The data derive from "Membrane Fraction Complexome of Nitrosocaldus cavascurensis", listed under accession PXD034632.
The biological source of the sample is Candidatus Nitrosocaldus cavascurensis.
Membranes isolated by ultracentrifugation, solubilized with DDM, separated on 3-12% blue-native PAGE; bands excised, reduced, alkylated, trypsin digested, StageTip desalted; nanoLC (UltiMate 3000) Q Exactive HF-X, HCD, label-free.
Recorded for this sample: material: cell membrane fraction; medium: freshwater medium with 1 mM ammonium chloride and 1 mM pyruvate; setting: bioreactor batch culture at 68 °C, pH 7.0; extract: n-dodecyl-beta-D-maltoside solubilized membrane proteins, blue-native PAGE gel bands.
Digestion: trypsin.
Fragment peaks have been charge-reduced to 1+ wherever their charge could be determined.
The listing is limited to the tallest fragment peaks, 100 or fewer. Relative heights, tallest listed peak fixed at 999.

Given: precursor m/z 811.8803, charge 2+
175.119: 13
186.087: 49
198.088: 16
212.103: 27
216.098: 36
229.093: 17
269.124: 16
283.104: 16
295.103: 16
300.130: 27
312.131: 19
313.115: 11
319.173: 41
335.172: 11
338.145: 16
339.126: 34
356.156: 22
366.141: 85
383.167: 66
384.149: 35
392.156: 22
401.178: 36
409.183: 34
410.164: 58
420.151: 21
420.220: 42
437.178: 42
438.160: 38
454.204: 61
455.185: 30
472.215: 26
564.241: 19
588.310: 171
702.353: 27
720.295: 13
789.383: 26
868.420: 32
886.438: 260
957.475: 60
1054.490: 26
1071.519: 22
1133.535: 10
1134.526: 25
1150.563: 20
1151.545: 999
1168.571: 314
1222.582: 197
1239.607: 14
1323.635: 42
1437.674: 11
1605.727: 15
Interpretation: ANNTAPN[Ammonia-loss]APSNPATGSR [65%] / none of these [35%]
Measured neutral mass: 1621.746 Da
Assignments:
- 1151.55: y12
- 886.44: y9
- 1222.58: y13
- 588.31: y6
- 383.17: b4-H2O
- 454.20: b5-H2O
- 957.48: y10
- 186.09: b2
- 1323.64: y14
- 420.22: y4
- 319.17: y3
- 216.10: internal NT
- 401.18: b4
- 384.15: b4-NH3
- 868.42: y9-H2O
- 455.19: b5-NH3
- 300.13: b3
- 212.10: internal NP
- 702.35: y7
- 1054.49: y11
- 472.22: b5
- 789.38: y8
- 1134.53: y12-NH3
- 564.24: internal PN[Ammonia-loss]APSN
- 229.09: internal NN
- 283.10: b3-NH3
- 198.09: internal NT-H2O
- 720.30: b8-NH3
- 175.12: y1
- 1437.67: y15
- 1133.54: y12-H2O